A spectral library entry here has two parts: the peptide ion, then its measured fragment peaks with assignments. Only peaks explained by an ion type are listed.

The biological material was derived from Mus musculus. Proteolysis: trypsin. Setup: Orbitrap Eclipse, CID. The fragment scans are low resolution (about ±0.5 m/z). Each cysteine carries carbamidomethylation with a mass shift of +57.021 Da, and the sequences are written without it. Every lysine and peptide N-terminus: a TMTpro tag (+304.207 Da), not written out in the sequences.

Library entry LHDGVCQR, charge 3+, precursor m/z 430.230
278.15 73 b2++
303.15 5 y2
335.72 94 b3++
364.21 42 b4++
367.80 7 y6++
404.76 16 b5-H2O++
413.82 18 b5++
418.54 100 b1
424.36 76 p-H2O+++
463.24 54 y3
464.32 5 y3 isotope
537.42 5 b2-H2O
555.43 15 b2
562.25 13 y4
619.48 83 y5
734.39 64 y6
735.50 14 y6 isotope
Chance of being right: 99%